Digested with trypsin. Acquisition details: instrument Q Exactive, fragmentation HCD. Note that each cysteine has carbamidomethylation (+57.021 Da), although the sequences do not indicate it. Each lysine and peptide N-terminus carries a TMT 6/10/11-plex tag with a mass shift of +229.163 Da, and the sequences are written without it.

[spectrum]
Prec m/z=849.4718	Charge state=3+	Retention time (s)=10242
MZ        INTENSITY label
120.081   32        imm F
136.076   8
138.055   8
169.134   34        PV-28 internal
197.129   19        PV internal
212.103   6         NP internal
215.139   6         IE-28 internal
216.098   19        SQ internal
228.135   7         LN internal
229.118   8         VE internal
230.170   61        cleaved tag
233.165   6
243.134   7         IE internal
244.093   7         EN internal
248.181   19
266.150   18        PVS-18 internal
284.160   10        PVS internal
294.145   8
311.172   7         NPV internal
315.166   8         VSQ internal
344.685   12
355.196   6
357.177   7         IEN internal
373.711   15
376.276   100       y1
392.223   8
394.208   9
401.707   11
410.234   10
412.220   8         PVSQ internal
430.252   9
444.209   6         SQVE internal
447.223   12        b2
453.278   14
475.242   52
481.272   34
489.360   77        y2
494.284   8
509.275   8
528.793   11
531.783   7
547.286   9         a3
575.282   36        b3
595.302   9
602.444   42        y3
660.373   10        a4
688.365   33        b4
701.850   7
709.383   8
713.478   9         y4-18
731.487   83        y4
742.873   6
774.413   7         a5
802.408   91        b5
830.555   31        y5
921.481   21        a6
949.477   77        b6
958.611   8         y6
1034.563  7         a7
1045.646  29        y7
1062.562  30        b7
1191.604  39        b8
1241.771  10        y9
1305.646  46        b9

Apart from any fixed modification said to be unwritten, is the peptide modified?
No, none.

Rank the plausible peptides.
{"GCQLNFIENPVSQVEILK": "almost certain, 99%"}

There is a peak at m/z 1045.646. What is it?
You are looking at y7 at m/z 1045.646, which corresponds to the last 7 residues (SQVEILK), charge 1+.